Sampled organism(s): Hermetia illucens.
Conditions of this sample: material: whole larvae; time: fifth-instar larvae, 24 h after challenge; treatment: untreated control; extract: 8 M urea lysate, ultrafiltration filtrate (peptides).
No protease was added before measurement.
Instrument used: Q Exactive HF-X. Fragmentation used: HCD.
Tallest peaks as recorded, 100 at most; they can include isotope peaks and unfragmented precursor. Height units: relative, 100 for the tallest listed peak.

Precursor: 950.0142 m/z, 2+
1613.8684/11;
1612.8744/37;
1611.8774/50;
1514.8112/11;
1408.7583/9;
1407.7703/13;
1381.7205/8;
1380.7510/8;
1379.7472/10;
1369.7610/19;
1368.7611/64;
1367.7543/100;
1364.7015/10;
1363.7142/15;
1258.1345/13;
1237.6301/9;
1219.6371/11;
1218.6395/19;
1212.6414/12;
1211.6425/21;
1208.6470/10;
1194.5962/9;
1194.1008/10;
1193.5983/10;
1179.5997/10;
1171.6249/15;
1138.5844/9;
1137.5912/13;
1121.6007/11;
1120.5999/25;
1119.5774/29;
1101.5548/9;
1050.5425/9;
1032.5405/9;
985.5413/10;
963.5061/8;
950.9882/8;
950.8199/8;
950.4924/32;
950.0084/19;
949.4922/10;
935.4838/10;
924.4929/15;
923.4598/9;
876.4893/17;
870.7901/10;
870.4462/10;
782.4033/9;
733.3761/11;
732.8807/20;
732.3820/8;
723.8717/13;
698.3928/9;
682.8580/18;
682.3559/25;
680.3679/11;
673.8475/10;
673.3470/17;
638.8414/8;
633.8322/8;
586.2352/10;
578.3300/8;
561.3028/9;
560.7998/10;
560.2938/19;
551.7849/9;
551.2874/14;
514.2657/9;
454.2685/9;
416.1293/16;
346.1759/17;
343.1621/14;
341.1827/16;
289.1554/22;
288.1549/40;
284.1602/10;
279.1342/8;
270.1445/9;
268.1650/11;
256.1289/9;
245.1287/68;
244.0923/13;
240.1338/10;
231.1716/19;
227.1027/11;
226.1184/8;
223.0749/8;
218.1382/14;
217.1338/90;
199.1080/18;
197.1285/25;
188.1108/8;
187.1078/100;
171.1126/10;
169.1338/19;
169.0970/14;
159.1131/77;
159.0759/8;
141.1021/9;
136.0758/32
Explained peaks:
231.1716 y2
1171.6249 y11
1367.7543 y13
1514.8112 y14
1611.8774 y15
187.1078 b2
288.1549 b3
985.5413 b9
1211.6425 b11
1407.7703 b13
169.0970 b2-18
270.1445 b3-18
514.2657 b5-18
782.4033 b15-18^2
159.1131 a2
950.0084 prec^2
284.1602 internal PVS
346.1759 internal TPF
680.3679 internal PVTRPE
698.3928 internal PFPVTR
188.1108 b2 M+1
1212.6414 b11 M+1
1368.7611 y13 M+1
1369.7610 y13 M+2
1612.8744 y15 M+1
1613.8684 y15 M+2
Peptide candidates:
- SVTPFPVTRPEPVSSSVL	confident
Monoisotopic mass: 1898.0149 Da; Precursor mass error: -0.6 ppm; Cleavages seen: 9 of 17; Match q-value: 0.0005; Source protein: Uncharacterized protein (HERILL_LOCUS12711, A0A7R8YYK9); Neutral mass: 1898.014 Da; Order not fixed by the main ion series: S1-V2, P6-V7, T8-R9, P10-E11, P12-V13, V17-L18